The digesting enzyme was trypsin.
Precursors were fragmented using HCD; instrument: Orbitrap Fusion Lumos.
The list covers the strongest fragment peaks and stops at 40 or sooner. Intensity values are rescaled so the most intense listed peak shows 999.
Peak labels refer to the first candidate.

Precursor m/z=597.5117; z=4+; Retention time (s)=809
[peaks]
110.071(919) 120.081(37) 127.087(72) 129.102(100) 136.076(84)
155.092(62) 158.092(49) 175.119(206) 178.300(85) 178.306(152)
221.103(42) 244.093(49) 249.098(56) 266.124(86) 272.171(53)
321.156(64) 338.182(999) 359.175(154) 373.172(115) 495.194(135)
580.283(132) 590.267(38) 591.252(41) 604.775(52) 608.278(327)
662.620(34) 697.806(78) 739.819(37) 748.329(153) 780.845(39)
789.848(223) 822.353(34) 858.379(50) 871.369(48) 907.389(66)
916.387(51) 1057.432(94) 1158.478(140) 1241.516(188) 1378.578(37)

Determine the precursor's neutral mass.
2386.018 Da; that is (m/z − 1.00728) times 4.

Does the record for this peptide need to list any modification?
Yes, list oxidation on M7.

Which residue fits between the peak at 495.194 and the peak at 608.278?
Observed 113.084, residue mass 113.084, matched to leucine or isoleucine (L/I).

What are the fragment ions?
338.182: y2, 110.071: imm(H), 608.278: b5, 175.119: y1, 748.329: y12(2+), 495.194: b4, 580.283: a5, 373.172: b6(2+), 266.124: b2, 136.076: imm(Y), 697.806: y11(2+), 907.389: y7-NH3, 321.156: y2-NH3, 249.098: b2-NH3, 604.775: y9(2+), 244.093: int. QD, 158.092: y1-NH3, 591.252: b5-NH3, 590.267: b5-H2O, 739.819: y12-NH3(2+), 120.081: imm(F)

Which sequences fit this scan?
HQDNLHM(ox)TGEFHGREEDYR
Confidence: 0.99